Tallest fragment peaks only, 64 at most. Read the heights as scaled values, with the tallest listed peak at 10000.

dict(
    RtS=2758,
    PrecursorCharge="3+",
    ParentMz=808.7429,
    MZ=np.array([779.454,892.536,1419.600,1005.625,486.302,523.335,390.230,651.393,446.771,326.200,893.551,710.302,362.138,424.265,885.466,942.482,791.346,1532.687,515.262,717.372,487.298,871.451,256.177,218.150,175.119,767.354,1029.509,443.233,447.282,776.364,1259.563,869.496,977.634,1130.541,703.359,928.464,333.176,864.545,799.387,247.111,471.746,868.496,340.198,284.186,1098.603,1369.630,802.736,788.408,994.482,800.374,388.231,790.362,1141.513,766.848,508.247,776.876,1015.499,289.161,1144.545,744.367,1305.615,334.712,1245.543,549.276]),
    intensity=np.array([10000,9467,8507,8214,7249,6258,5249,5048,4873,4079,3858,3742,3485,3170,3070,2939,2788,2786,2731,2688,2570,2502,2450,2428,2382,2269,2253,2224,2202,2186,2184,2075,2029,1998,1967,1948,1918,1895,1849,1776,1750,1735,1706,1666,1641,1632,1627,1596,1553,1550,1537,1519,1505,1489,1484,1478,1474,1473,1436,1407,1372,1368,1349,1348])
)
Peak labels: 486.30: y4 | 717.37: y6 | 788.41: y7 | 885.47: y8 | 443.23: y8^2 | 942.48: y9 | 471.75: y9^2 | 1029.51: y10 | 515.26: y10^2 | 1144.55: y11 | 1259.56: y12 | 1419.60: y13 | 710.30: y13^2 | 1532.69: y14 | 766.85: y14^2 | 256.18: b2 | 424.27: b4 | 523.34: b5 | 651.39: b6 | 326.20: b6^2 | 779.45: b7 | 390.23: b7^2 | 892.54: b8 | 446.77: b8^2 | 1005.63: b9 | 1130.54: b21-H2O^2 | 864.55: a8 | 802.74: parent-H2O^3 | 340.20: internal PNK | 767.35: y14^2 13C
Peptide call: RVPAVQQLIC[+57.0215]DDSGPAGC[+71.0371]PNKK 0.75
Measured neutral mass: 2423.207 Da

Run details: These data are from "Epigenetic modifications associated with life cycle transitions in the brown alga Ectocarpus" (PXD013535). Taxonomy: Ectocarpus siliculosus. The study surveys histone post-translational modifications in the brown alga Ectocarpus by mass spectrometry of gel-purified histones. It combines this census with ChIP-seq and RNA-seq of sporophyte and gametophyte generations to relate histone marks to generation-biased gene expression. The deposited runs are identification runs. Experimental condition: strain: Ec32; material: histones from isolated nuclei; extract: acid-extracted histones, SDS-PAGE gel band, protease digest. Proteins were digested with trypsin. Spectra from Q Exactive HF-X, fragmentation method HCD.